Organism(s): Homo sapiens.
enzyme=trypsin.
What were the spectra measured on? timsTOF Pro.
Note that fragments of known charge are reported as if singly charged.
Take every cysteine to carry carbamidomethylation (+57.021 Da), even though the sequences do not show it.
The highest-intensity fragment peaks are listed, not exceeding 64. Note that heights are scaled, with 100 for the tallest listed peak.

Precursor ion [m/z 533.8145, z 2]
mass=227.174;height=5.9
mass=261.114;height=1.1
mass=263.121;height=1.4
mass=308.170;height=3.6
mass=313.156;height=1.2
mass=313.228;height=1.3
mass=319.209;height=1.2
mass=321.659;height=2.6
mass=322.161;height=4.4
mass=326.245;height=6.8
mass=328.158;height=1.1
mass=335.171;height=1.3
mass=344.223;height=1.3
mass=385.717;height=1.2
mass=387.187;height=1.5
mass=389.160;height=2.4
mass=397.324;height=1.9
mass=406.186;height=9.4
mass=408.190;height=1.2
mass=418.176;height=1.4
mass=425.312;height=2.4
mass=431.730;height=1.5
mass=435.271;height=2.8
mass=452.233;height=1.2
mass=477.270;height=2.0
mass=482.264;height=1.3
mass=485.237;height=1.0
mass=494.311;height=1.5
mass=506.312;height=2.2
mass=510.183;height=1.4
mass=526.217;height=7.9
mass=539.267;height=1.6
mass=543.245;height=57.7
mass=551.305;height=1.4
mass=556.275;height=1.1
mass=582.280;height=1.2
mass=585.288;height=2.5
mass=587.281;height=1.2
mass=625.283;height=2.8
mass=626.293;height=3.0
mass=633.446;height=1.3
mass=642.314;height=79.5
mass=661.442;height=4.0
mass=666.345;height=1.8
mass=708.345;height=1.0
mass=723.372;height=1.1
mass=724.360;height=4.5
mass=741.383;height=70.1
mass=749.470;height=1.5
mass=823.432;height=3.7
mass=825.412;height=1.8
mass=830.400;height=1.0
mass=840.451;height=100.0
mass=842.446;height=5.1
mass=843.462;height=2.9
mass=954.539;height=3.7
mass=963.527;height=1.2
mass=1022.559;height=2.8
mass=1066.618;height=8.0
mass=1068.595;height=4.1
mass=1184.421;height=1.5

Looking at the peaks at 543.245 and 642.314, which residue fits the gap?
Measured gap 99.069 versus residue mass 99.068: a match to valine (V).

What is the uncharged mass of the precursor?
Using (m/z − 1.00728) × 2, the mass is 1065.614 Da.

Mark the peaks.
{"y3 +ACR": 406.186, "y4 +H": 543.245, "y5 +V": 642.314, "y5++": 321.659, "y6 +V": 741.383, "y7 +V": 840.451, "y8++ +I": 477.270, "b2 +LI": 227.174, "b3 +V": 326.245, "b4 +V": 425.312, "b6 +VH": 661.442, "y3-NH3": 389.160, "y4-NH3": 526.217, "y5-NH3": 625.283, "y6-NH3": 724.360, "y7-NH3": 823.432, "a6": 633.446, "p": 1066.618, "internal-VHA": 308.170, "internal-VVVH": 435.271}

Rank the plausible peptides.
1. LIVVVHACR, confident, 99%

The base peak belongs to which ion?
The peak at m/z 840.451 is y7: the last 7 residues (VVVHACR), charge 1+.

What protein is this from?
Extended synaptotagmin-2 (ESYT2, A0FGR8), residues 803 to 811.

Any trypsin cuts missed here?
No missed cleavages.

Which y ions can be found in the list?
y3, y4, y5, y6, y7 and y8.